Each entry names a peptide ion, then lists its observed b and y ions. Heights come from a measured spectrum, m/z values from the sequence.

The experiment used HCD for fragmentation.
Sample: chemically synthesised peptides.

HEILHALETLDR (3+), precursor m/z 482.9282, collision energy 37
{175.119, 0.463} (y1)
{252.642, 0.003} (y4^2+)
{267.109, 0.362} (b2)
{290.146, 0.055} (y2)
{315.672, 1.000} (b5^2+)
{351.190, 0.240} (b6^2+)
{380.193, 0.444} (b3)
{403.230, 0.074} (y3)
{407.732, 0.027} (b7^2+)
{472.253, 0.029} (b8^2+)
{477.754, 0.096} (y8^2+)
{493.277, 0.829} (b4)
{504.278, 0.334} (y4)
{522.777, 0.007} (b9^2+)
{534.296, 0.015} (y9^2+)
{630.336, 0.070} (b5)
{633.320, 0.380} (y5)
{655.359, 0.007} (y11^2+)
{701.373, 0.036} (b6)
{746.404, 0.404} (y6)
{814.457, 0.006} (b7)
{817.441, 0.339} (y7)
{943.500, 0.003} (b8)
{954.500, 0.048} (y8)
{1067.584, 0.015} (y9)

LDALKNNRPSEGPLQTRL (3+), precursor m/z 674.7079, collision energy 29
{132.102, 0.030} (y1)
{229.118, 0.386} (b2)
{288.203, 0.014} (y2)
{300.155, 0.527} (b3)
{364.227, 0.032} (y6^2+)
{389.251, 0.028} (y3)
{392.737, 0.015} (y7^2+)
{413.239, 0.065} (b4)
{463.264, 0.068} (b8^2+)
{517.309, 0.033} (y4)
{549.301, 0.026} (y10^2+)
{555.307, 0.016} (b10^2+)
{619.828, 0.033} (b11^2+)
{627.352, 0.056} (y11^2+)
{630.393, 0.022} (y5)
{648.339, 0.045} (b12^2+)
{655.377, 0.029} (b6)
{684.373, 0.157} (y12^2+)
{696.865, 0.013} (b13^2+)
{727.446, 0.048} (y6)
{741.395, 0.875} (y13^2+)
{784.468, 0.103} (y7)
{805.442, 1.000} (y14^2+)
{861.984, 0.259} (y15^2+)
{897.503, 0.285} (y16^2+)
{946.011, 0.015} (b17^2+)
{955.016, 0.196} (y17^2+)
{1000.542, 0.014} (y9)
{1097.595, 0.087} (y10)

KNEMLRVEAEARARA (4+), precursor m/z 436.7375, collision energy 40
{237.151, 0.446} (y4^2+)
{243.145, 0.089} (b2)
{246.156, 0.060} (y2)
{272.669, 1.000} (y5^2+)
{317.193, 0.125} (y3)
{337.191, 0.127} (y6^2+)
{372.188, 0.014} (b3)
{372.709, 0.209} (y7^2+)
{376.879, 0.027} (y10^3+)
{414.574, 0.060} (y11^3+)
{437.230, 0.108} (y8^2+)
{458.254, 0.109} (y12^3+)
{486.765, 0.189} (y9^2+)
{500.265, 0.017} (b13^3+)
{501.268, 0.153} (y13^3+)
{536.284, 0.021} (b9^2+)
{539.283, 0.640} (y14^3+)
{564.815, 0.017} (y10^2+)
{636.324, 0.021} (b11^2+)
{686.878, 0.028} (y12^2+)
{744.411, 0.029} (y7)

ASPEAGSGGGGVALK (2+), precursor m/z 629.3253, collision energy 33
{147.113, 0.152} (y1)
{159.076, 0.072} (b2)
{256.129, 0.030} (b3)
{260.197, 0.068} (y2)
{301.187, 0.039} (y7^2+)
{331.234, 0.096} (y3)
{385.172, 0.103} (b4)
{456.209, 0.028} (b5)
{544.345, 0.020} (y6)
{550.291, 1.000} (y13^2+)
{593.807, 0.064} (y14^2+)
{601.367, 0.069} (y7)
{658.388, 0.225} (y8)
{745.420, 0.121} (y9)
{802.442, 0.487} (y10)
{873.479, 0.621} (y11)
{1002.521, 0.170} (y12)
{1099.574, 0.070} (y13)

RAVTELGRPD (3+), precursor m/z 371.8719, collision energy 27
{134.045, 0.101} (y1)
{228.146, 0.102} (b2)
{231.098, 0.157} (y2)
{279.156, 0.054} (y5^2+)
{327.214, 0.273} (b3)
{387.199, 0.027} (y3)
{428.262, 0.204} (b4)
{444.220, 0.830} (y4)
{557.304, 1.000} (y5)
{686.347, 0.078} (y6)

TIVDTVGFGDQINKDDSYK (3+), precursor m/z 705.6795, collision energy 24
{147.113, 0.042} (y1)
{215.139, 0.492} (b2)
{310.176, 0.032} (y2)
{397.208, 0.066} (y3)
{429.234, 0.066} (b4)
{530.282, 0.044} (b5)
{555.775, 0.039} (y9^2+)
{613.288, 0.031} (y10^2+)
{627.262, 0.018} (y5)
{641.799, 0.073} (y11^2+)
{715.333, 0.135} (y12^2+)
{743.844, 0.661} (y13^2+)
{793.378, 0.295} (y14^2+)
{843.902, 0.346} (y15^2+)
{869.400, 0.047} (y7)
{901.416, 0.724} (y16^2+)
{950.950, 1.000} (y17^2+)
{1007.492, 0.032} (y18^2+)
{1110.543, 0.020} (y9)
{1282.591, 0.022} (y11)
{1486.681, 0.029} (y13)

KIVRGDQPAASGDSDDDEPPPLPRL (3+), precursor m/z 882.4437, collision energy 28
{298.200, 0.019} (y5^2+)
{346.726, 0.277} (y6^2+)
{385.256, 0.239} (y3)
{395.253, 0.821} (y7^2+)
{399.235, 0.025} (b7^2+)
{447.761, 0.064} (b8^2+)
{483.280, 0.187} (b9^2+)
{497.356, 0.023} (b4)
{498.340, 0.049} (y4)
{518.799, 0.208} (b10^2+)
{562.315, 0.101} (b11^2+)
{595.393, 0.289} (y5)
{648.339, 0.212} (b13^2+)
{669.404, 0.172} (b6)
{691.855, 0.070} (b14^2+)
{692.445, 0.479} (y6)
{749.368, 0.132} (b15^2+)
{761.855, 0.034} (y14^2+)
{789.498, 1.000} (y7)
{797.463, 0.275} (b7)
{806.882, 0.123} (b16^2+)
{864.395, 0.239} (b17^2+)
{918.541, 0.117} (y8)
{924.934, 0.057} (y18^2+)
{928.917, 0.228} (b18^2+)
{965.553, 0.099} (b9)
{977.443, 0.064} (b19^2+)
{1033.568, 0.105} (y9)
{1036.590, 0.129} (b10)
{1123.622, 0.056} (b11)
{1131.038, 0.056} (b22^2+)
{1148.595, 0.096} (y10)
{1263.622, 0.074} (y11)
{1295.670, 0.033} (b13)
{1350.654, 0.063} (y12)
{1522.702, 0.023} (y14)

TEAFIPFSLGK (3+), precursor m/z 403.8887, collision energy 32
{147.113, 0.150} (y1)
{204.134, 0.232} (y2)
{231.098, 0.768} (b2)
{302.135, 1.000} (b3)
{317.218, 0.044} (y3)
{324.689, 0.224} (y6^2+)
{404.250, 0.848} (y4)
{449.203, 0.128} (b4)
{551.319, 0.129} (y5)
{648.372, 0.209} (y6)

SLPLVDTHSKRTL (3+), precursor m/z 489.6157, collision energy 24
{132.102, 0.011} (y1)
{201.123, 0.165} (b2)
{298.176, 0.005} (b3)
{411.260, 0.017} (b4)
{421.746, 0.097} (y7^2+)
{479.259, 0.021} (y8^2+)
{517.346, 0.005} (y4)
{528.793, 0.101} (y9^2+)
{585.336, 0.074} (y10^2+)
{604.378, 0.026} (y5)
{625.356, 0.011} (b6)
{633.862, 1.000} (y11^2+)
{668.373, 0.019} (b12^2+)
{741.437, 0.005} (y6)
{842.484, 0.005} (y7)

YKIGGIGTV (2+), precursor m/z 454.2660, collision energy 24
{118.086, 0.669} (y1)
{219.134, 0.418} (y2)
{276.155, 0.243} (y3)
{292.166, 1.000} (b2)
{316.692, 0.011} (b6^2+)
{345.203, 0.031} (b7^2+)
{389.239, 0.045} (y4)
{395.727, 0.193} (b8^2+)
{405.250, 0.222} (b3)
{446.261, 0.111} (y5)
{462.271, 0.090} (b4)
{503.282, 0.155} (y6)
{519.293, 0.096} (b5)
{616.366, 0.797} (y7)
{632.377, 0.580} (b6)
{689.398, 0.502} (b7)
{744.461, 0.375} (y8)
{790.446, 0.971} (b8)

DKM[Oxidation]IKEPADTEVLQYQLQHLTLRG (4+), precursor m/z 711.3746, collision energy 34
{232.140, 0.153} (y2)
{244.129, 0.601} (b2)
{313.191, 0.094} (y8^3+)
{345.224, 0.169} (y3)
{348.711, 0.198} (y6^2+)
{391.165, 0.214} (b3)
{429.723, 0.101} (b7^2+)
{446.272, 0.708} (y4)
{465.242, 0.160} (b8^2+)
{469.283, 0.119} (y8^2+)
{504.249, 0.263} (b4)
{522.755, 0.151} (b9^2+)
{559.356, 0.660} (y5)
{573.279, 0.155} (b10^2+)
{614.844, 0.702} (y10^2+)
{632.344, 0.133} (b5)
{637.800, 0.365} (b11^2+)
{662.353, 0.080} (y17^3+)
{678.873, 0.481} (y11^2+)
{687.334, 0.249} (b12^2+)
{696.415, 1.000} (y6)
{735.415, 0.898} (y12^2+)
{761.386, 0.195} (b6)
{784.949, 0.418} (y13^2+)
{824.474, 0.798} (y7)
{849.470, 0.157} (y14^2+)
{899.994, 0.119} (y15^2+)
{929.476, 0.122} (b8)
{937.558, 0.626} (y8)
{957.508, 0.101} (y16^2+)
{1041.553, 0.169} (y18^2+)
{1065.616, 0.352} (y9)
{1228.680, 0.288} (y10)
{1274.593, 0.096} (b11)
{1356.738, 0.103} (y11)

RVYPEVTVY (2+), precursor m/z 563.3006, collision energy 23
{182.081, 0.492} (y1)
{281.150, 0.462} (y2)
{323.171, 0.011} (b5^2+)
{372.706, 0.063} (b6^2+)
{382.197, 0.076} (y3)
{419.240, 0.110} (b3)
{423.229, 0.324} (b7^2+)
{472.764, 0.060} (b8^2+)
{481.266, 0.010} (y4)
{645.336, 0.154} (b5)
{707.361, 0.058} (y6)
{744.404, 0.420} (b6)
{845.452, 1.000} (b7)
{944.520, 0.633} (b8)

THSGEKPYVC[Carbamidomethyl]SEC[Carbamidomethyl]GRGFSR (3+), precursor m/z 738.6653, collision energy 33
{175.119, 0.046} (y1)
{239.114, 0.415} (b2)
{326.146, 0.083} (b3)
{420.201, 0.061} (y7^2+)
{466.241, 0.039} (y4)
{512.210, 0.052} (b5)
{657.788, 0.039} (y11^2+)
{787.846, 0.601} (y13^2+)
{851.893, 0.273} (y14^2+)
{916.414, 0.076} (y15^2+)
{944.925, 0.345} (y16^2+)
{988.441, 1.000} (y17^2+)